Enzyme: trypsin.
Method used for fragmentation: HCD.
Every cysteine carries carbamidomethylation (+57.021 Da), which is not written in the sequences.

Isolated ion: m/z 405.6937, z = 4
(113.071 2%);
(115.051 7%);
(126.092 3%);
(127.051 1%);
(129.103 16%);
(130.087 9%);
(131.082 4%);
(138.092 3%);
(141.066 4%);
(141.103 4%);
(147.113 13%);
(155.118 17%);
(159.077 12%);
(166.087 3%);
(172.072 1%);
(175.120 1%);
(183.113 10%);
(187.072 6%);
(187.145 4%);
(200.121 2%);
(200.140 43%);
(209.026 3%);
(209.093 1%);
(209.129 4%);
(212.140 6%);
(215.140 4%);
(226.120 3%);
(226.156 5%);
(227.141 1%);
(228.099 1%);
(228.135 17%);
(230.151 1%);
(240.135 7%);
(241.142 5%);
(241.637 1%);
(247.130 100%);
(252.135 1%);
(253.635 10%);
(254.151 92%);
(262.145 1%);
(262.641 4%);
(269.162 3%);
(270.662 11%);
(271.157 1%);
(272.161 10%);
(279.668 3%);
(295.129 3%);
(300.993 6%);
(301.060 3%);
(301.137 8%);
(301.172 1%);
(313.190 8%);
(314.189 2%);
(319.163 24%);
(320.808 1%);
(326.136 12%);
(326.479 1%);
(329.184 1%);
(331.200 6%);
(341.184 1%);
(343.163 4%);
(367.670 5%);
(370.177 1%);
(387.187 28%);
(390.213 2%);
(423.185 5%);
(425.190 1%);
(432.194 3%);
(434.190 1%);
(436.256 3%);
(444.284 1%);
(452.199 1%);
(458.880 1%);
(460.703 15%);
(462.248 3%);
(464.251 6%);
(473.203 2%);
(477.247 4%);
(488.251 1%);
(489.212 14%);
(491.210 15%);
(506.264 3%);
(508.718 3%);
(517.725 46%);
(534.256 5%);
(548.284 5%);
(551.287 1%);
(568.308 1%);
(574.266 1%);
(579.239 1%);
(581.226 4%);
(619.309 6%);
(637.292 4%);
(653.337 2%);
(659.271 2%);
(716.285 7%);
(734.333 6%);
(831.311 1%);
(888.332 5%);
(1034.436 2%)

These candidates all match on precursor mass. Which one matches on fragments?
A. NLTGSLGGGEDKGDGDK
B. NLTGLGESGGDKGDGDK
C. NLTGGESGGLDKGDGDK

Candidate A: NLTGSLGGGEDKGDGDK. Matched ions (b and y): 16 for A, 9 for B and 9 for C.

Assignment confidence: 0.99
Peak identities:
254.151: internal-LTG-H2O
517.725: y_11 2+
200.140: a_2
319.163: y_3
228.135: b_2
129.103: y_1-H2O
460.703: y_9 2+
491.210: y_5
489.212: y_10 2+
147.113: y_1
272.161: internal-LTG
130.087: y_1-NH3
619.309: y_6
734.333: y_7
367.670: y_7 2+
423.185: y_8-H2O 2+
637.292: y_14-H2O 2+
432.194: y_8 2+
508.718: y_11-H2O 2+
1034.436: y_11
473.203: y_5-H2O
568.308: b_6-H2O
329.184: b_3
326.479: y_10 3+
574.266: y_12 2+
434.190: y_4
172.072: internal-GGG